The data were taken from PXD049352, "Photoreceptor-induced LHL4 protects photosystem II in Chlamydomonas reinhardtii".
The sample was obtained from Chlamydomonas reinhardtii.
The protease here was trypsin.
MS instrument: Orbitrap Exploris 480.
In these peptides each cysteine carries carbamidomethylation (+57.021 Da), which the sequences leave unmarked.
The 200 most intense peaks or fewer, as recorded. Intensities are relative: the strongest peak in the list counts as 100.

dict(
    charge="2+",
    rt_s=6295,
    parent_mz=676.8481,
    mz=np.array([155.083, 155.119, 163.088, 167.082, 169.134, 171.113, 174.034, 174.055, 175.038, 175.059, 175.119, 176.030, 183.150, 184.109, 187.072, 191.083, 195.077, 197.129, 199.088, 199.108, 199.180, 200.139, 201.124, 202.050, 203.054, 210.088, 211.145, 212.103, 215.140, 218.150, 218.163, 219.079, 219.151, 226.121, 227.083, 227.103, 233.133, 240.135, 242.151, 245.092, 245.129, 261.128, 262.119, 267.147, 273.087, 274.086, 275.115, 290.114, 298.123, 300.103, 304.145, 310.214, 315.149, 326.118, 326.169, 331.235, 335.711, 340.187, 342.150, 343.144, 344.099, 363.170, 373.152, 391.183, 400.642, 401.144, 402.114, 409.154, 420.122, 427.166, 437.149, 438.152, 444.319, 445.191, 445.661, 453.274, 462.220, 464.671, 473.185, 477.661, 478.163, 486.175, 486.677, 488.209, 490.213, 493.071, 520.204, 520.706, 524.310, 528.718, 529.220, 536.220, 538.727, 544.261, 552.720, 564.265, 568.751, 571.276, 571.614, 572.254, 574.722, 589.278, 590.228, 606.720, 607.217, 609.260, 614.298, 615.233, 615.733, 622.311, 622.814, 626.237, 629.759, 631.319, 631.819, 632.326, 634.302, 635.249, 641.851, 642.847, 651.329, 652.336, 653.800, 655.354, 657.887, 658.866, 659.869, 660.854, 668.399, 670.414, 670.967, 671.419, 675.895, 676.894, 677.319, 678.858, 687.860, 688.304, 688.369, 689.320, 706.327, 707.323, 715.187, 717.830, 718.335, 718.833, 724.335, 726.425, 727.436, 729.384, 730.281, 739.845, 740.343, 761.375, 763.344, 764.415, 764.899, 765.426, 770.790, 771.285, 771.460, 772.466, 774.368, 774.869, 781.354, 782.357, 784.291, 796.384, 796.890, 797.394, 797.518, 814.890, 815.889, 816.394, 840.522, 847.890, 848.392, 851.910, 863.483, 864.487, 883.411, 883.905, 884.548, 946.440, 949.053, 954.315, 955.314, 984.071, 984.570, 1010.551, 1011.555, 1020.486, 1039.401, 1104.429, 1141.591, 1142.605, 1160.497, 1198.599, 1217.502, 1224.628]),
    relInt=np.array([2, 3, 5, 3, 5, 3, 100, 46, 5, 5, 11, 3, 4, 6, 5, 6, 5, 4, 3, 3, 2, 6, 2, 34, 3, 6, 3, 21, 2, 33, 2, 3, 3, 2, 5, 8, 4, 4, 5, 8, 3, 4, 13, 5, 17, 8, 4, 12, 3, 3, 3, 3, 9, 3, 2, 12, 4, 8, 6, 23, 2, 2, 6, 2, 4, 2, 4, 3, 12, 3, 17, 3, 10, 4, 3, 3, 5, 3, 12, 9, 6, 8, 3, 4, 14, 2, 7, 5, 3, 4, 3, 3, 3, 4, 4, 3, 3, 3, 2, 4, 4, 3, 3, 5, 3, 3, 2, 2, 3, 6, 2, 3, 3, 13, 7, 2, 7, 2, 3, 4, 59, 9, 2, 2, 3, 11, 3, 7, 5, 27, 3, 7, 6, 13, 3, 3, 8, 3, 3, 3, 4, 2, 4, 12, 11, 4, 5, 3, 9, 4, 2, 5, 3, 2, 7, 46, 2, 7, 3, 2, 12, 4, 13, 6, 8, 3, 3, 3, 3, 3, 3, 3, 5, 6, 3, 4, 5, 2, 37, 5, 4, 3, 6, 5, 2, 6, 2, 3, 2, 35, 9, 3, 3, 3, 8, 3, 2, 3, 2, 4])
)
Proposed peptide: [Delta:H(2)C(2)]-QGMFVLPFMTR
Probability correct: 80%
Peak labels: 175.12 is y1; 651.33 is y5; 326.17 is y5 2+; 764.42 is y6; 863.48 is y7; 1010.55 is y8; 1141.59 is y9; 155.08 is b1; 212.10 is b2; 343.14 is b3; 490.21 is b4; 589.28 is b5; 634.30 is y5-NH3; 195.08 is b2-NH3; 326.12 is b3-NH3; 473.19 is b4-NH3; 571.28 is b5-H2O; 572.25 is b5-NH3; 184.11 is a2; 315.15 is a3; 462.22 is a4; 310.21 is int. VLP; 652.34 is y5 M+1; 864.49 is y7 M+1; 1011.56 is y8 M+1